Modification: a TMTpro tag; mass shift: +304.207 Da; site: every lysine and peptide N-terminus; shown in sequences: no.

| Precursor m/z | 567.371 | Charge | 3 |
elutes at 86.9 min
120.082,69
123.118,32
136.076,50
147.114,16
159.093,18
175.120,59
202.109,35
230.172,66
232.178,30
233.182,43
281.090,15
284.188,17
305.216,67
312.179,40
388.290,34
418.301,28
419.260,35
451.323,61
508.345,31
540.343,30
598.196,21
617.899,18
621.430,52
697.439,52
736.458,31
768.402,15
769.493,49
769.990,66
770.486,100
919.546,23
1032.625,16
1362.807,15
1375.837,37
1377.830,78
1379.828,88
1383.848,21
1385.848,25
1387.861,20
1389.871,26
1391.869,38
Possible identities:
#1 NLKDLGK - secure
Theoretical neutral mass: 1699.0814 Da; Share of listed intensity explained: 20%; Bond coverage: 5 of 6; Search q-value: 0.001; From protein: Isoform 2 of Synaptosomal-associated protein 25 (Snap25, P60879-2); Residues: 77-83; Order not fixed by the main ion series: L2-K3
What each peak is:
120.082,69 = none
123.118,32 = none
136.076,50 = none
147.114,16 = none
159.093,18 = none
175.120,59 = none
202.109,35 = none
230.172,66 = none
232.178,30 = none
233.182,43 = none
281.090,15 = none
284.188,17 = none
305.216,67 = tag ion
312.179,40 = none
388.290,34 = none
418.301,28 = none
419.260,35 = b1
451.323,61 = y1
508.345,31 = y2
540.343,30 = b4++
598.196,21 = none
617.899,18 = none
621.430,52 = y3
697.439,52 = none
736.458,31 = y4
768.402,15 = none
769.493,49 = none
769.990,66 = none
770.486,100 = none
919.546,23 = none
1032.625,16 = none
1362.807,15 = none
1375.837,37 = none
1377.830,78 = none
1379.828,88 = none
1383.848,21 = none
1385.848,25 = none
1387.861,20 = none
1389.871,26 = none
1391.869,38 = none

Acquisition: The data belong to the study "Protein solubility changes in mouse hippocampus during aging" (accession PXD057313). Sample from Mus musculus. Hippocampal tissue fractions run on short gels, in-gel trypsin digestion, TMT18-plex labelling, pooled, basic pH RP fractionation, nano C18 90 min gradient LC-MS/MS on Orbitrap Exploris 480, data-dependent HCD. Recorded for this sample: run type: fraction series; material: hippocampus; fraction: 20. Digestion was done with trypsin. Spectra were acquired by HCD fragmentation; the instrument was Orbitrap Exploris 480.